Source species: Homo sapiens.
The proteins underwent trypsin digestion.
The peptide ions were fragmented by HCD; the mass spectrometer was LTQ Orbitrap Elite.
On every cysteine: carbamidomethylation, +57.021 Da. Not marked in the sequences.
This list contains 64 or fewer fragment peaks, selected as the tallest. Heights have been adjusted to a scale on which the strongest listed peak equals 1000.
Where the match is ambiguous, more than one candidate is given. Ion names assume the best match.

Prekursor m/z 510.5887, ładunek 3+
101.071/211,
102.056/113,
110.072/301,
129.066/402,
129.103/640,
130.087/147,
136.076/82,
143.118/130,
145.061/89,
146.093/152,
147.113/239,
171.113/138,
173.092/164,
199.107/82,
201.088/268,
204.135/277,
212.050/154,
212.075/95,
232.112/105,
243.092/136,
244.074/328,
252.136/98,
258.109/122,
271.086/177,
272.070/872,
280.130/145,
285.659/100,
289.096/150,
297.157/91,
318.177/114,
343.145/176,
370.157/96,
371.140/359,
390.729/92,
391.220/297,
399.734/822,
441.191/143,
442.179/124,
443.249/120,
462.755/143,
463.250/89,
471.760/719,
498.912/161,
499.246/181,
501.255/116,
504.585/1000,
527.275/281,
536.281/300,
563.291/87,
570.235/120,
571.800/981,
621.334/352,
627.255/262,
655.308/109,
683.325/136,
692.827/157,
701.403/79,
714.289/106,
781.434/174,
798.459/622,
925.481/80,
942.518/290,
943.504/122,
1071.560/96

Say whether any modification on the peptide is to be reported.
None to report.

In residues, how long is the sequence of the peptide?
14 residues.

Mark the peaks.
147.11 (y1 +K); 204.14 (y2 +G); 318.18 (y3 +N); 701.40 (y6 +QRV); 798.46 (y7 +P); 399.73 (y7^2); 443.25 (y8^2 +S); 942.52 (y9 +G); 471.76 (y9^2); 1071.56 (y10 +E); 536.28 (y10^2); 571.80 (y11^2 +A); 621.33 (y12^2 +V); 289.10 (b2 +QC); 129.10 (y1-H2O); 130.09 (y1-NH3); 781.43 (y7-NH3); 391.22 (y7-NH3^2); 925.48 (y9-NH3); 462.76 (y9-H2O^2); 463.25 (y9-NH3^2); 527.28 (y10-H2O^2); 563.29 (y11-NH3^2); 271.09 (b2-H2O); 272.07 (b2-NH3); 370.16 (b3-H2O); 371.14 (b3-NH3); 441.19 (b4-H2O); 442.18 (b4-NH3); 570.24 (b5-H2O); 627.26 (b6-H2O); 714.29 (b7-H2O); 655.31 (b12-NH3^2); 683.33 (b13-H2O^2); 101.07 (a1); 504.59 (p-H2O^3); 143.12 (int VA-CO); 145.06 (int GS); 171.11 (int VA); 173.09 (int AE-CO); 201.09 (int AE); 258.11 (int AEG); 102.06 (E immonium)

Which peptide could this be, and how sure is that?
{"QCVAEGSPQRVNGK": "near certain"}

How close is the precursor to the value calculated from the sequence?
Theoretical m/z = 510.5878, thus error = +1.7 ppm.

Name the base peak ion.
Identity of m/z 504.585: p-H2O^3 - the whole peptide after loss of water.

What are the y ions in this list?
y1, y2, y3, y6, y7, y8, y9, y10, y11 and y12.

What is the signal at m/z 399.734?
The m/z 399.734 peak is y7^2, meaning the last 7 residues (PQRVNGK), charge 2+.